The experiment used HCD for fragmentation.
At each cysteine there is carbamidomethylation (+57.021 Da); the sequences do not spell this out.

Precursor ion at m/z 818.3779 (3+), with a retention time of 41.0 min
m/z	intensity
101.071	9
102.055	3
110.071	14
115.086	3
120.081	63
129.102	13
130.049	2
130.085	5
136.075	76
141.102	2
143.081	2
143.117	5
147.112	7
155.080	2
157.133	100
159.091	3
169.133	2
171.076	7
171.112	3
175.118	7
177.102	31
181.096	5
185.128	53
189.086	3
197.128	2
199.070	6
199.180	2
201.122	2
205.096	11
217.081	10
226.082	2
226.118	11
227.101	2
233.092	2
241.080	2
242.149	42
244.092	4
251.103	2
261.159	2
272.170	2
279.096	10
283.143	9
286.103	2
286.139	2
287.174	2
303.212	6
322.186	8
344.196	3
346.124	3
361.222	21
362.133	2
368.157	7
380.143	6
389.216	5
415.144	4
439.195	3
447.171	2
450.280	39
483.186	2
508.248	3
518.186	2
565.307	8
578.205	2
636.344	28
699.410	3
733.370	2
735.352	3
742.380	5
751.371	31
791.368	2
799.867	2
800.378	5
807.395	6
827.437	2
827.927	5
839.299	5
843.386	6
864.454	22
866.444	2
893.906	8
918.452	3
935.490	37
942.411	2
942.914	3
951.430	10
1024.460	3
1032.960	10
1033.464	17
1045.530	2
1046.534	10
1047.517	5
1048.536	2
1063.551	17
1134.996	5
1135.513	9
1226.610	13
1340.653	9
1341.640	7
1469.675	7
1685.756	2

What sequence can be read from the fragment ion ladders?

The uncharged mass of the precursor at m/z 818.3779 (3+) is 2452.112 Da.

y ions: C-terminus first, starting mass water plus a proton (19.018):
y1 147.112: +128.094 = K
y2 303.212: +156.100 = R
y3 450.280: +147.068 = F
y4 565.307: +115.027 = D
y5 636.344: +71.037 = A
y6 751.371: +115.027 = D
y7 864.454: +113.083 = L/I
y8 935.490: +71.036 = A
y9 1063.551: +128.061 = Q
y10 1226.610: +163.059 = Y
y11 1340.653: +114.043 = N
y? 1685.756: +345.103 = a stretch that the mass alone does not identify
The gap from the last y ion to the whole peptide (MH+) is 767.36, which corresponds to a stretch that the mass alone does not identify

b ladder as read from the N-terminus, with a proton (1.007) as the base:
b2 185.128: +184.121 = a gap that could be A + L/I
b3 242.149: +57.021 = G
b4 389.216: +147.067 = F

Across the two ladders, b 389.216 to the complement of y 1685.756: 379.15 = a stretch that the mass alone does not identify

Sequence with mass gaps: <184.121>GF<379.15><345.103>NYQALDADFRK. Each L may be isoleucine.

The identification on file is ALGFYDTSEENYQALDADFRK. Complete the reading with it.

184.121 = AL (calculated 184.121)
379.15 = YDT (calculated 379.138)
345.103 = SEE (calculated 345.117)
Whole peptide: calculated 2452.118 Da, measured 2452.112.

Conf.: very strong
Identified fragments: a2 at 157.133 | Imm-Y at 136.075 | Imm-F at 120.081 | b2 at 185.128 | b3 at 242.149 | y3 at 450.280 | y8 at 935.490 | y6 at 751.371 | int GF-CO at 177.102 | y5 at 636.344 | y7 at 864.454 | a4 at 361.222 | y9 at 1063.551 | y17^2 M+1 at 1033.464 | y10 at 1226.610 | y1-H2O at 129.102 | int GF at 205.096 | int YD at 279.096 | int DT at 217.081 | y17^2 at 1032.960 | y16^2 at 951.430 | y11 at 1340.653 | Imm-Q at 101.071 | y4 at 565.307 | y15^2 at 893.906 | int TS-H2O at 171.076 | y1 at 147.112 | int GFY at 368.157 | int DT-H2O at 199.070 | y2 at 303.212 | y14^2 at 843.386 | int YDT at 380.143 | int LG-CO at 143.117 | b4 at 389.216 | y1-NH3 at 130.085 | y19^2 at 1134.996 | int EN at 244.092 | y12^2 at 735.352 | Imm-E at 102.055 | y16-NH3^2 at 942.914 | int TS at 189.086 | int SEE at 346.124 | int LG at 171.112 | int TSEE at 447.171 | int YD-CO at 251.103 | y13^2 at 799.867 | int GFYD at 483.186 | y9-H2O at 1045.530 | y14 at 1685.756 | y16-H2O^2 at 942.411 | int EN-H2O at 226.082 | int YDT-H2O at 362.133